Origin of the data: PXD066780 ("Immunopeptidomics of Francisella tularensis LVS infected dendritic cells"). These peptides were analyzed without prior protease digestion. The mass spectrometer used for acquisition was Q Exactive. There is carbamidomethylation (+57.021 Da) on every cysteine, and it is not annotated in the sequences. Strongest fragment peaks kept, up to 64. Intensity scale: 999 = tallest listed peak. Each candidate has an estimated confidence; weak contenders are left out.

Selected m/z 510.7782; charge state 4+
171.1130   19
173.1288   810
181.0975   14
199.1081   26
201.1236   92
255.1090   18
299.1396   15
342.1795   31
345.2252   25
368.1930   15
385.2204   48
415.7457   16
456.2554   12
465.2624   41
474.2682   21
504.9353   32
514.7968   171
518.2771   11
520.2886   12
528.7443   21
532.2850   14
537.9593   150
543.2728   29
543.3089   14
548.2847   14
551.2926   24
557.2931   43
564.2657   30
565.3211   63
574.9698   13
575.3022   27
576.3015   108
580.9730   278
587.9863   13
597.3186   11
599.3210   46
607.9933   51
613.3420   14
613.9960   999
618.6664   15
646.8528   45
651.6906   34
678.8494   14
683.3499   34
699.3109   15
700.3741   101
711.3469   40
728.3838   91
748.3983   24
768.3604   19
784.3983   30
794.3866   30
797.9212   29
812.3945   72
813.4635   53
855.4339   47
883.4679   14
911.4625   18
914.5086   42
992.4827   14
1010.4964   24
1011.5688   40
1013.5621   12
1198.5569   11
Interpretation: SILDRYYTPTISRERAV
Confidence: 99%
Runners-up: n/a
Formula: C90H146N26O28; Error: +1.8 ppm; Intensity explained: 74%; Cleavages seen: 11 of 16; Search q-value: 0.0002; Protein match: Proteasome subunit beta type-2 (Psmb2, Q9R1P3); Position in protein: 141-157; Protein's organism: Mus musculus; Observed mass: 2039.084 Da
Matched peaks:
- 613.9960: y15+++
- 173.1288: a2
- 514.7968: y9++
- 537.9593: y13+++
- 576.3015: y14+++
- 700.3741: y6-NH3
- 201.1236: b2
- 728.3838: y12++
- 565.3211: y10++
- 813.4635: y7-NH3
- 385.2204: int LDR
- 855.4339: y14-NH3++
- 646.8528: y11++
- 914.5086: y8-NH3
- 1011.5688: y9-NH3
- 651.6906: y16+++
- 797.9212: y13-NH3++
- 199.1081: int TP
- 345.2252: y3
- 748.3983: b6
- 474.2682: y4
- 171.1130: y2-H2O
- 911.4625: b7
- 415.7457: y7++
- 613.3420: y5-NH3
- 883.4679: a7
- 181.0975: int TP-H2O
- 548.2847: int LDRY
- 456.2554: y4-H2O